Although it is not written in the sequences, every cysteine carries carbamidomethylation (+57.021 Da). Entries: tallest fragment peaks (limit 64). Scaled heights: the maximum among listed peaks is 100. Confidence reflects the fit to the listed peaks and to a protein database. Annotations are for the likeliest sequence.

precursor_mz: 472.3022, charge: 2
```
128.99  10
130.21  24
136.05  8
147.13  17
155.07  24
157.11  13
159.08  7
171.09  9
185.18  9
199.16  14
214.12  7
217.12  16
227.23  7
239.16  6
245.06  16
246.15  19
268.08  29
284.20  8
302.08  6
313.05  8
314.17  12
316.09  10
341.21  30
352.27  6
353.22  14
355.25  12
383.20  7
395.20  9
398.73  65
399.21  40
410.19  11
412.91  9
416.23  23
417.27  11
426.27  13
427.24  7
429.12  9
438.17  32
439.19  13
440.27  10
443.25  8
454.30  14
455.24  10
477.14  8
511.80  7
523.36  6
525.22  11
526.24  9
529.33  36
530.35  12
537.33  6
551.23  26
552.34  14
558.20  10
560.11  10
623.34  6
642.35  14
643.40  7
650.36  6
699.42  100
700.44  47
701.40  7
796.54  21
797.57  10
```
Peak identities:
147.13 → y1 +K
246.15 → y2 +V
416.23 → y4 +GI
529.33 → y5 +I
642.35 → y6 +I
699.42 → y7 +G
796.54 → y8 +P
398.73 → y8++
245.06 → b2 +FP
302.08 → b3 +G
341.21 → y3-H2O
284.20 → b3-H2O
217.12 → a2
530.35 → y5 iso1
643.40 → y6 iso1
700.44 → y7 iso1
797.57 → y8 iso1
Call: FPGIIGIVK
Confidence: 99%
Alternative assignments: -
Mods: none | Species: Trichodesmium erythraeum | Observed mass: 942.590 Da

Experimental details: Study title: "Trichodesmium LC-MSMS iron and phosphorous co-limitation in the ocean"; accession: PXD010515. organism=Trichodesmium erythraeum IMS101. Conditions of this sample: strain: IMS101. The protein sample was treated with trypsin for digestion. Tandem mass spectra were obtained on Orbitrap Fusion. Fragment masses are of low resolution, good to about 0.5 m/z.